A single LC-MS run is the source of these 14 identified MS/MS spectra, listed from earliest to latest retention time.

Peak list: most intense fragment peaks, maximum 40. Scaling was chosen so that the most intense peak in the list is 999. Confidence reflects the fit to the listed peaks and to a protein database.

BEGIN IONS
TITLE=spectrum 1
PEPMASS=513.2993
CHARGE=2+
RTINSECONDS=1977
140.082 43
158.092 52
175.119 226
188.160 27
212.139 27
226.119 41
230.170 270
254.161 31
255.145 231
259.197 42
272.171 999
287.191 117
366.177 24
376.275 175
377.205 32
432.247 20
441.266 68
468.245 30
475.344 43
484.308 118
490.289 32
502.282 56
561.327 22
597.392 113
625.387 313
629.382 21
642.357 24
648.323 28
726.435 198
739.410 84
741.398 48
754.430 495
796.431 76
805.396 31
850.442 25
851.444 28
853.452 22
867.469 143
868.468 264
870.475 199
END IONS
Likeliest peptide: (+229.16)-GPGALEPR (near certain)
Formula: C42[13C]4H77N12[15N]O13 | Calculated mass: 1024.5868 Da | Neutral mass: 1024.584 Da
Marked peaks:
- y1, 175.119
- y2, 272.171
- y6, 642.357
- y7, 739.410
- b1, 287.191
- b3, 441.266
- b5, 625.387
- b6, 754.430
- y1-NH3, 158.092
- y2-H2O, 254.161
- y2-NH3, 255.145
- a1, 259.197
- a5, 597.392
- a6, 726.435
- internal-PGA, 226.119
- internal-PGALE, 468.245
- whole tag, 230.170

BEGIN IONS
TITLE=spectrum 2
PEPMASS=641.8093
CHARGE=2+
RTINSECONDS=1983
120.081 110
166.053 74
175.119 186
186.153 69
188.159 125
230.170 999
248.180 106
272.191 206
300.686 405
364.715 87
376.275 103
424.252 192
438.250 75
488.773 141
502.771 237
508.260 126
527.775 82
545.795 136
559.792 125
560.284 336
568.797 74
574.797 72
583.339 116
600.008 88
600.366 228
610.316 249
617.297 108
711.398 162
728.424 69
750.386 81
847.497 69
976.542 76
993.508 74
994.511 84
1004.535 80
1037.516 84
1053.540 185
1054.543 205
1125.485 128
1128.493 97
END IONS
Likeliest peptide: (+229.16)-EEEFENTR (very likely)
Formula: C51[13C]4H84N13[15N]O21 | Calculated mass: 1281.6040 Da | Neutral mass: 1281.604 Da
Marked peaks:
- y1, 175.119
- b3, 617.297
- immonium F, 120.081
- whole tag, 230.170

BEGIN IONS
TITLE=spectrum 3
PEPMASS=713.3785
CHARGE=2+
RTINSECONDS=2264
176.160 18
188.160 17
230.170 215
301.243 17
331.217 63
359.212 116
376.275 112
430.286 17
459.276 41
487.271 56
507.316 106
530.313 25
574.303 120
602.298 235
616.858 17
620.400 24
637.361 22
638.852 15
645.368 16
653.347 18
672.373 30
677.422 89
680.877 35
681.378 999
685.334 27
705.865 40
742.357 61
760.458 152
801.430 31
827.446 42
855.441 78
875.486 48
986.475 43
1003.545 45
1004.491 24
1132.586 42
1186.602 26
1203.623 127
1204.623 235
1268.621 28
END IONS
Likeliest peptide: (+229.16)-EQDM(+15.99)GIMK(+229.16) (near certain)
Formula: C54[13C]8H106N12[15N]2O19S2 | Calculated mass: 1424.7409 Da | Protein's organism: Drosophila melanogaster | Neutral mass: 1424.742 Da
Marked peaks:
- y1, 376.275
- y2, 507.316
- y3, 620.400
- y4, 677.422
- b1, 359.212
- b2, 487.271
- b3, 602.298
- y5-CH4SO, 760.458
- y6-CH4SO, 875.486
- y7-CH4SO, 1003.545
- b4-CH4SO, 685.334
- b5-CH4SO, 742.357
- b6-CH4SO, 855.441
- b7-CH4SO, 986.475
- a1, 331.217
- a2, 459.276
- a3, 574.303
- precursor-CH4SO++, 681.378
- whole tag, 230.170

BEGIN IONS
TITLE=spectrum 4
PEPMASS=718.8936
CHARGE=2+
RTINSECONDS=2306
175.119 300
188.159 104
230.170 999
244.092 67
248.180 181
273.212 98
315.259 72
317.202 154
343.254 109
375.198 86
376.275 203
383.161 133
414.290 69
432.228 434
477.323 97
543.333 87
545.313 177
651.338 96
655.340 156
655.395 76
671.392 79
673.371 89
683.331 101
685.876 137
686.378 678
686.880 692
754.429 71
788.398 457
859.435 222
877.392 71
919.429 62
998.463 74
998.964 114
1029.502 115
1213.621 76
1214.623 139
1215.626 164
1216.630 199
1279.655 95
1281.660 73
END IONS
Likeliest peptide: (+229.16)-MESNGEALK(+229.16) (very likely)
Formula: C55[13C]8H107N13[15N]2O20S | Calculated mass: 1435.7747 Da | Neutral mass: 1435.773 Da
Marked peaks:
- y1, 376.275
- b6, 877.392
- whole tag, 230.170

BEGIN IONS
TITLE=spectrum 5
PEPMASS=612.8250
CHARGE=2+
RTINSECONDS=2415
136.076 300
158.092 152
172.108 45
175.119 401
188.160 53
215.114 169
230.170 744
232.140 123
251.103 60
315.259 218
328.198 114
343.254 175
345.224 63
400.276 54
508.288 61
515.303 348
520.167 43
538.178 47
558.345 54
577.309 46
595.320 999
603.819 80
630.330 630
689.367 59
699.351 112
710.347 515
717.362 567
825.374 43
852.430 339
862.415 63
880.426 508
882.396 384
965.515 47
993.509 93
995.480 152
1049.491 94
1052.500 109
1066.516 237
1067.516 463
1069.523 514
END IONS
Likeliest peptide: (+229.16)-IGDDSYIGR (near certain)
Formula: C50[13C]4H86N13[15N]O18 | Calculated mass: 1223.6349 Da | Protein's organism: Drosophila melanogaster | Neutral mass: 1223.635 Da
Marked peaks:
- y1, 175.119
- y2, 232.140
- y3, 345.224
- y4, 508.288
- y5, 595.320
- y6, 710.347
- y7, 825.374
- y8, 882.396
- b1, 343.254
- b2, 400.276
- b3, 515.303
- b4, 630.330
- b5, 717.362
- b6, 880.426
- b7, 993.509
- y1-NH3, 158.092
- y2-NH3, 215.114
- y3-NH3, 328.198
- y5-H2O, 577.309
- b5-H2O, 699.351
- b6-H2O, 862.415
- a1, 315.259
- a5, 689.367
- a6, 852.430
- a7, 965.515
- precursor-H2O++, 603.819
- internal-SY, 251.103
- immonium Y, 136.076
- whole tag, 230.170

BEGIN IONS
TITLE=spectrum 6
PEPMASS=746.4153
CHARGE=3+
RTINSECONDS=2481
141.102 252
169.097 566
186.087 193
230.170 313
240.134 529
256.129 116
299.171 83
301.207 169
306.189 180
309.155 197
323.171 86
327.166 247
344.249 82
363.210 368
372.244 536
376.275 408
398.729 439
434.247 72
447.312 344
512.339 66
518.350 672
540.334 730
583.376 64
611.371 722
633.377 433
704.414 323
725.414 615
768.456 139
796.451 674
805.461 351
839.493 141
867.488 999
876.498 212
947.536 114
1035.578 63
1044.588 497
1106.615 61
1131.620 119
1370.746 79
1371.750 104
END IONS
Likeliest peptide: (+229.16)-AAPAANAAPAASPAATADAAK(+229.16) (near certain)
Formula: C91[13C]8H163N25[15N]2O31 | Calculated mass: 2236.2217 Da | Protein's organism: Drosophila melanogaster | Neutral mass: 2236.224 Da
Marked peaks:
- y1, 376.275
- y2, 447.312
- y3, 518.350
- y4, 633.377
- y5, 704.414
- y6, 805.461
- y7, 876.498
- y8, 947.536
- y9, 1044.588
- y10, 1131.620
- y13, 1370.746
- b1, 301.207
- b2, 372.244
- b4, 540.334
- b5, 611.371
- b6, 725.414
- b7, 796.451
- b8, 867.488
- b10, 1035.578
- b11, 1106.615
- a2, 344.249
- a4, 512.339
- a5, 583.376
- a7, 768.456
- a8, 839.493
- internal-AP-CO, 141.102
- internal-AP, 169.097
- internal-AN, 186.087
- internal-APA, 240.134
- internal-ASP, 256.129
- internal-PAAS, 327.166
- whole tag, 230.170
- y13 iso1, 1371.750

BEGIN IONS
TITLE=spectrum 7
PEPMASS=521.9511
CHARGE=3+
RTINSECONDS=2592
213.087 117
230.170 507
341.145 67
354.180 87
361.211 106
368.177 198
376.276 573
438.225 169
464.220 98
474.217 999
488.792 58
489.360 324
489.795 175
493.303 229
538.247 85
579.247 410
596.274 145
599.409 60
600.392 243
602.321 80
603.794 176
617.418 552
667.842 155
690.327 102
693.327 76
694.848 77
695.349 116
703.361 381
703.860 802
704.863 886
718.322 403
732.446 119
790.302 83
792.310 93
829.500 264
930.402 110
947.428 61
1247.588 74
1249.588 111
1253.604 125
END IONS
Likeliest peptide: [+229.1629]-MCDRPDQLK[+229.1629] (very likely)
Protein's organism: Drosophila melanogaster | Neutral mass: 1562.831 Da
Marked peaks:
- y1, 376.276
- y2, 489.360
- y3, 617.418
- y4, 732.446
- y5, 829.500
- y6++, 493.303
- y8++, 602.321
- b1, 361.211
- b2, 464.220
- b3, 579.247
- b4++, 368.177
- b6, 947.428
- b6++, 474.217
- b7++, 538.247
- y3-H2O, 599.409
- y3-NH3, 600.392
- b4-NH3, 718.322
- b6-NH3, 930.402
- internal-PD, 213.087
- internal-PDQ, 341.145
- whole tag, 230.170

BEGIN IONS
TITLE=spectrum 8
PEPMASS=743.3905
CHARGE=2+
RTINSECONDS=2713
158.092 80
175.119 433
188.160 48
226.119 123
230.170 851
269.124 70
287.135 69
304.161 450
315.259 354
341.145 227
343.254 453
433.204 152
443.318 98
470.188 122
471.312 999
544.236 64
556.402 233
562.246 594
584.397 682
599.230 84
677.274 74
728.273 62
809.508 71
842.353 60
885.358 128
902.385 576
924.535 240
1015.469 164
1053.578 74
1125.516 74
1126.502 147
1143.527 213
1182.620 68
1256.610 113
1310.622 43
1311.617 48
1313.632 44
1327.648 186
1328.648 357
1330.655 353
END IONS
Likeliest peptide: (+229.16)-IQLPQDEEER (near certain)
Formula: C60[13C]4H105N16[15N]O23 | Calculated mass: 1484.7674 Da | Protein's organism: Drosophila melanogaster | Neutral mass: 1484.766 Da
Marked peaks:
- y1, 175.119
- y2, 304.161
- y3, 433.204
- y4, 562.246
- y5, 677.274
- y7, 902.385
- y8, 1015.469
- y9, 1143.527
- b1, 343.254
- b2, 471.312
- b3, 584.397
- b5, 809.508
- b6, 924.535
- b7, 1053.578
- b8, 1182.620
- y1-NH3, 158.092
- y2-NH3, 287.135
- y4-H2O, 544.236
- y7-NH3, 885.358
- y9-H2O, 1125.516
- y9-NH3, 1126.502
- a1, 315.259
- a2, 443.318
- a3, 556.402
- internal-PQ, 226.119
- internal-PQD, 341.145
- internal-PQDE, 470.188
- internal-PQDEE, 599.230
- internal-PQDEEE, 728.273
- whole tag, 230.170

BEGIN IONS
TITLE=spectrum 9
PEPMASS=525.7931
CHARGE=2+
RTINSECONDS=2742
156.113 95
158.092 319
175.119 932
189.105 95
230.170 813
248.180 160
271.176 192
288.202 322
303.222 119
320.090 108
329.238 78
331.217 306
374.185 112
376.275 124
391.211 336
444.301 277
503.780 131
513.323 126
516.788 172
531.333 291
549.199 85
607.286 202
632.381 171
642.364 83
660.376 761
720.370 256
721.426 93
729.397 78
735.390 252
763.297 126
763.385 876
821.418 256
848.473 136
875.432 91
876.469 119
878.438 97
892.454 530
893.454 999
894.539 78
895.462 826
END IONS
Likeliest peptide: [+229.1629]-TLSECLR (very likely)
Protein's organism: Drosophila melanogaster | Neutral mass: 1049.572 Da
Marked peaks:
- y1, 175.119
- y2, 288.202
- y3, 391.211
- y5, 607.286
- y6, 720.370
- b1, 331.217
- b2, 444.301
- b3, 531.333
- b4, 660.376
- b5, 763.385
- b6, 876.469
- y1-NH3, 158.092
- y2-NH3, 271.176
- y3-NH3, 374.185
- b3-H2O, 513.323
- b4-H2O, 642.364
- a1, 303.222
- a4, 632.381
- a5, 735.390
- a6, 848.473
- precursor-H2O++, 516.788
- internal-SEC, 320.090
- whole tag, 230.170

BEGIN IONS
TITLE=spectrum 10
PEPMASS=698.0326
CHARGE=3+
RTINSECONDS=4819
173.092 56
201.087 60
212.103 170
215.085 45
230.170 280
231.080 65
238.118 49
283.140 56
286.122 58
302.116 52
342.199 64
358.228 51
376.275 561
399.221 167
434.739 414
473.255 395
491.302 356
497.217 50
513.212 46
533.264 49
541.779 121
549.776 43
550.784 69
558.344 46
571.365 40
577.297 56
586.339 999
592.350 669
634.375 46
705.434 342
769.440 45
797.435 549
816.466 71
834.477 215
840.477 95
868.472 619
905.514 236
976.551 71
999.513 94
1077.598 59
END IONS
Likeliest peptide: (+229.16)-QDLPNAM(+15.99)TAAELTDK(+229.16) (very likely)
Formula: C83[13C]8H152N20[15N]2O31S | Calculated mass: 2091.0924 Da | Protein's organism: Drosophila melanogaster | Neutral mass: 2091.076 Da
Marked peaks:
- y1, 376.275
- y2, 491.302
- y3, 592.350
- y4, 705.434
- y5, 834.477
- y6, 905.514
- y7, 976.551
- y8, 1077.598
- b1, 358.228
- b2, 473.255
- b3, 586.339
- b5, 797.435
- b6, 868.472
- y5-H2O, 816.466
- a3, 558.344
- a5, 769.440
- a6, 840.477
- internal-TA, 173.092
- internal-AE, 201.087
- internal-PN, 212.103
- internal-PNA, 283.140
- whole tag, 230.170

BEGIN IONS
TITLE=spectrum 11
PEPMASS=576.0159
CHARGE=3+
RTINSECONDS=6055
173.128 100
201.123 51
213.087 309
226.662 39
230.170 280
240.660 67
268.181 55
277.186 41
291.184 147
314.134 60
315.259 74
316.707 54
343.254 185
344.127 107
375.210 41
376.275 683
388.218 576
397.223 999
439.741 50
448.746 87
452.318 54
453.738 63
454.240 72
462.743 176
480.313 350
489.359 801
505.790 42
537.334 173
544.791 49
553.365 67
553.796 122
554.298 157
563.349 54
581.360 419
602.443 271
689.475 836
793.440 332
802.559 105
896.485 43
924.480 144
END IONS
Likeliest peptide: (+229.16)-LHTPDMISLLK(+229.16) (near certain)
Formula: C73[13C]8H138N16[15N]2O20S | Calculated mass: 1725.0265 Da | Protein's organism: Drosophila melanogaster | Neutral mass: 1725.026 Da
Marked peaks:
- y1, 376.275
- y2, 489.359
- y3, 602.443
- y4, 689.475
- y5, 802.559
- b1, 343.254
- b2, 480.313
- b2++, 240.660
- b3, 581.360
- b3++, 291.184
- b5, 793.440
- b5++, 397.223
- b6, 924.480
- b6++, 462.743
- b3-H2O, 563.349
- b5-H2O++, 388.218
- b6-H2O++, 453.738
- b8-H2O++, 553.796
- a1, 315.259
- a2, 452.318
- a3, 553.365
- a6, 896.485
- internal-IS-CO, 173.128
- internal-IS, 201.123
- internal-PD, 213.087
- internal-TPD, 314.134
- internal-PDM, 344.127
- whole tag, 230.170
- b6-H2O++ iso1, 454.240
- b8-H2O++ iso1, 554.298

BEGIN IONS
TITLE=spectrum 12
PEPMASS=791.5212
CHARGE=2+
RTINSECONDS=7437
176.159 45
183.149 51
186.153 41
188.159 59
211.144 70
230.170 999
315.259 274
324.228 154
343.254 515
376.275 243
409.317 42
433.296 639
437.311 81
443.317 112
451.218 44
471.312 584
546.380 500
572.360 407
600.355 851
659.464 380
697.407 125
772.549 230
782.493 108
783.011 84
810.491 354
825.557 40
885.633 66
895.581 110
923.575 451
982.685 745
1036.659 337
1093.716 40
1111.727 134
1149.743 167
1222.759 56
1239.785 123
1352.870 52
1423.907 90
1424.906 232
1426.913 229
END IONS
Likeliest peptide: (+229.16)-LQEPLLLLGK(+229.16) (near certain)
Formula: C69[13C]8H134N14[15N]2O18 | Calculated mass: 1581.0271 Da | Protein's organism: Drosophila melanogaster | Neutral mass: 1581.028 Da
Marked peaks:
- y1, 376.275
- y2, 433.296
- y3, 546.380
- y4, 659.464
- y5, 772.549
- y6, 885.633
- y6++, 443.317
- y7, 982.685
- y8, 1111.727
- y9, 1239.785
- b1, 343.254
- b2, 471.312
- b3, 600.355
- b4, 697.407
- b5, 810.491
- b6, 923.575
- b7, 1036.659
- b8, 1149.743
- y8-H2O, 1093.716
- y9-NH3, 1222.759
- a1, 315.259
- a3, 572.360
- a5, 782.493
- a6, 895.581
- precursor-NH3++, 783.011
- internal-PL-CO, 183.149
- internal-PL, 211.144
- internal-PLL, 324.228
- internal-PLLL, 437.311
- whole tag, 230.170

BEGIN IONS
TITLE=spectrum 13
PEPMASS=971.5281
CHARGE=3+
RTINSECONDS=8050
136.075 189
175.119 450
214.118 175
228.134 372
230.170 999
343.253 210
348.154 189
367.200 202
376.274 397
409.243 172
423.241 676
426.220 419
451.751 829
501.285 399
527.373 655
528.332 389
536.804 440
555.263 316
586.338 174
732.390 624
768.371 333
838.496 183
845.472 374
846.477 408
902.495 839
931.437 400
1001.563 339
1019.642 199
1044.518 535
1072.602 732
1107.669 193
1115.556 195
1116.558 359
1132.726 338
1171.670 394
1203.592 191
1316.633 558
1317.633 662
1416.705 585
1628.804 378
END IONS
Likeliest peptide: (+229.16)-IGQM(+15.99)GLGVAVLGGVVNSALYNVEGGHR (near certain)
Formula: C124[13C]4H211N36[15N]O38S | Calculated mass: 2911.5541 Da | Protein's organism: Drosophila melanogaster | Neutral mass: 2911.562 Da
Marked peaks:
- y1, 175.119
- y4, 426.220
- y5, 555.263
- y7, 768.371
- y8, 931.437
- y9, 1044.518
- y10, 1115.556
- y12, 1316.633
- y16, 1628.804
- b1, 343.253
- b3, 528.332
- b5, 732.390
- b6, 845.472
- b7, 902.495
- b8, 1001.563
- b9, 1072.602
- b10, 1171.670
- b7-CH4SO, 838.496
- b10-CH4SO, 1107.669
- internal-VN, 214.118
- internal-GLG, 228.134
- immonium Y, 136.075
- whole tag, 230.170
- b6 iso1, 846.477
- y12 iso1, 1317.633

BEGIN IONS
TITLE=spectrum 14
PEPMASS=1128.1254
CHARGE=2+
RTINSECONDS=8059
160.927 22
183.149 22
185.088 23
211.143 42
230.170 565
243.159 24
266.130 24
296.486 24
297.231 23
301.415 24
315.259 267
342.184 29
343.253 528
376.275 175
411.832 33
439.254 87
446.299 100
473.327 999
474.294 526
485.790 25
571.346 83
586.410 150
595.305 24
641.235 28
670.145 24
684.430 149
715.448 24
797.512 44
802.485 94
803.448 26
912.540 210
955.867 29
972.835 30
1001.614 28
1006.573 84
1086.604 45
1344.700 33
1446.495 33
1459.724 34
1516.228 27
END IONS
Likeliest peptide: (+229.16)-LMPLIDSSYGFSELPK(+229.16) (near certain)
Formula: C99[13C]8H169N19[15N]2O29S | Calculated mass: 2254.2325 Da | Protein's organism: Drosophila melanogaster | Neutral mass: 2254.236 Da
Marked peaks:
- y1, 376.275
- y2, 473.327
- y3, 586.410
- y4, 715.448
- y5, 802.485
- y7, 1006.573
- b1, 343.253
- b2, 474.294
- b3, 571.346
- b4, 684.430
- b5, 797.512
- b6, 912.540
- b8, 1086.604
- a1, 315.259
- a2, 446.299
- internal-PL-CO, 183.149
- internal-PL, 211.143
- internal-MPL, 342.184
- internal-PLID, 439.254
- whole tag, 230.170

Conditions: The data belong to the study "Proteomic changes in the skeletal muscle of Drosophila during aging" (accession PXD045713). The sample is from Drosophila melanogaster. Sample details: run type: fraction series; strain: w1118; material: thorax (skeletal muscle), male; mixed conditions: age 1 week and 8 weeks; fraction: 10. Protein digestion was performed with trypsin. Mass spectrometer: Orbitrap Fusion. Fragmentation method: HCD.